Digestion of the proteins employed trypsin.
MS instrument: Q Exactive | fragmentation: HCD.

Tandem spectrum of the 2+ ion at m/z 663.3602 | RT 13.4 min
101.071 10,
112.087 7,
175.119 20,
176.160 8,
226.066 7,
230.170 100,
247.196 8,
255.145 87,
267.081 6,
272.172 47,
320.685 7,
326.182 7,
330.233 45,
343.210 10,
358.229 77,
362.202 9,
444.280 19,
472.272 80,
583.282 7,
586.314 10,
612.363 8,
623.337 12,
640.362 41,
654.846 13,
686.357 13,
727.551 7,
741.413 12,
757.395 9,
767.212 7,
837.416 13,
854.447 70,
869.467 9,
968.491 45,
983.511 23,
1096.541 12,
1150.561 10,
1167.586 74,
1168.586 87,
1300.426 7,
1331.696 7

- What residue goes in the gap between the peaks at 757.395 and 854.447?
  The gap equals 97.052 and corresponds to proline (P), which has a residue mass of 97.053.

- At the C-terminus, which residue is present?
  Arginine, i.e. R.

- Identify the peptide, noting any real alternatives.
  [+229.1629]-QNPATQNAPR (99%)

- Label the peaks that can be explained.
  Q immonium = 101.07, R-NH3 immonium = 112.09, y1 = 175.12, whole tag = 230.17, y2-NH3 = 255.15, y2 = 272.17, y3-NH3 = 326.18, a1 = 330.23, y3 = 343.21, b1 = 358.23, a2 = 444.28, b2 = 472.27, internal PATQNA = 583.28, a4 = 612.36, b4-NH3 = 623.34, b4 = 640.36, parent-NH3^2 = 654.85, y6 = 686.36, b5 = 741.41, y7 = 757.40, y8-NH3 = 837.42, y8 = 854.45, b6 = 869.47, y9 = 968.49, b7 = 983.51

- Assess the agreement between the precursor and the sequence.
  Compared with the calculated m/z (663.3598), the error amounts to +0.6 ppm.

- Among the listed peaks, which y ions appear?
  y1, y2, y3, y6, y7, y8 and y9.

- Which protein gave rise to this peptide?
  Unconventional myosin-XVIIIa (MYO18A, Q92614), residues 951 to 960.